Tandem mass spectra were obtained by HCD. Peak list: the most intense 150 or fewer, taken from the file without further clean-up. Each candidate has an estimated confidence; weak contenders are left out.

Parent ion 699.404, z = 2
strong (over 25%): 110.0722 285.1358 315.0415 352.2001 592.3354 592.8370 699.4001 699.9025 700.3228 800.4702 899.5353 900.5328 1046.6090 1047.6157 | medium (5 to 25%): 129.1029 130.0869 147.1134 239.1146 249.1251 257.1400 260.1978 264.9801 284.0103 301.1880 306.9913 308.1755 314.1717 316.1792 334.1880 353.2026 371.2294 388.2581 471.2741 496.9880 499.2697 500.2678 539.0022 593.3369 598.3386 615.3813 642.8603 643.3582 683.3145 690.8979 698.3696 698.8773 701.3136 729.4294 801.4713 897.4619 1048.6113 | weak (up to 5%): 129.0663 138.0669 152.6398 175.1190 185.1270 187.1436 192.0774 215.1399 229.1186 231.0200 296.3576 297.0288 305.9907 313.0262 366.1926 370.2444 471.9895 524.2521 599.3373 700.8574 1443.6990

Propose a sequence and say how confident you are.
LTHFVANNLQLK, high, 99%

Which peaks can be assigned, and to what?
m/z 110.0722: imm(H)
m/z 129.1029: y1-H2O
m/z 130.0869: y1-NH3
m/z 147.1134: y1
m/z 187.1436: a2
m/z 215.1399: b2
m/z 239.1146: internal TH
m/z 257.1400: internal HF-CO
m/z 260.1978: y2
m/z 285.1358: internal HF
m/z 334.1880: b3-H2O
m/z 352.2001: b3
m/z 353.2026: b3 isotope
m/z 370.2444: y3-H2O
m/z 371.2294: y3-NH3
m/z 388.2581: y3
m/z 471.2741: a4
m/z 499.2697: b4
m/z 592.3354: y10^2+
m/z 592.8370: y10^2+ isotope
m/z 593.3369: y10^2+ 2nd isotope
m/z 598.3386: b5
m/z 599.3373: b5 isotope
m/z 615.3813: y5
m/z 642.8603: y11^2+
m/z 643.3582: y11^2+ isotope
m/z 699.4001: precursor^2+
m/z 699.9025: precursor^2+ isotope
m/z 729.4294: y6
m/z 800.4702: y7
m/z 801.4713: y7 isotope
m/z 897.4619: b8
m/z 899.5353: y8
m/z 900.5328: y8 isotope
m/z 1046.6090: y9
m/z 1047.6157: y9 isotope
m/z 1048.6113: y9 2nd isotope

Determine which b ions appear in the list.
b2, b3, b4, b5 and b8.

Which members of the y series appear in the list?
y1, y2, y3, y5, y6, y7, y8, y9, y10 and y11.

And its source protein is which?
BLOC-1-related complex subunit 6 (BORCS6, Q96GS4), residues 213 to 224.

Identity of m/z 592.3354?
Ion y10^2+ is the peak at m/z 592.3354: the last 10 residues (HFVANNLQLK), charge 2+.